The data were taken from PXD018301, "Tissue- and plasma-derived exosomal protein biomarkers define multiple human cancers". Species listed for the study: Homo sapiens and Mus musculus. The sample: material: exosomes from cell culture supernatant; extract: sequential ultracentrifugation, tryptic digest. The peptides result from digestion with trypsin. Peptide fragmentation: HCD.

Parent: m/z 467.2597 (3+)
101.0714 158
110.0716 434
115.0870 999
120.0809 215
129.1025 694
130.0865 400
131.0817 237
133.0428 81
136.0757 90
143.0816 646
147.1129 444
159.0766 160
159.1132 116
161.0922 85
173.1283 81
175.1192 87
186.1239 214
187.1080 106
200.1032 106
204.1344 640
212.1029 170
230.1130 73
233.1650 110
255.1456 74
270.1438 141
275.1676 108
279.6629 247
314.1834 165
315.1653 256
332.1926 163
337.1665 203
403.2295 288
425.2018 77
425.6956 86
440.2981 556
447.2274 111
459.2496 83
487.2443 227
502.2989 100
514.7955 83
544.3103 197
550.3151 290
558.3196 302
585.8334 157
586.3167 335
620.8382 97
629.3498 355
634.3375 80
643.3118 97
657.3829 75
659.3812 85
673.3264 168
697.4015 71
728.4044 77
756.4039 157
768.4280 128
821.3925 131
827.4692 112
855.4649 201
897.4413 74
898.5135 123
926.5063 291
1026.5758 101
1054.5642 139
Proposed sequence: AASAAQRELVAQGK
Certainty: 99%
Modified residues: none
Chemical formula: C58H102N20O20
Theoretical neutral mass: 1398.7579 Da
Intensity explained: 53%
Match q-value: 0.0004
Precursor neutral mass: 1398.757 Da
Order taken from the database: Q6-L9
Interpreted peaks: 147.1129: y1, 204.1344: y2, 332.1926: y3, 403.2295: y4, 502.2989: y5, 514.7955: y9^2+, 550.3151: y10^2+, 585.8334: y11^2+, 629.3498: y12^2+, 143.0816: b2, 230.1130: b3, 129.1025: y1-H2O, 130.0865: y1-NH3, 186.1239: y2-H2O, 187.1080: y2-NH3, 314.1834: y3-H2O, 315.1653: y3-NH3, 620.8382: y12-NH3^2+, 212.1029: b3-H2O, 115.0870: a2, 131.0817: int AS-CO, 159.0766: int AS, 200.1032: int AQ, 101.0714: immonium Q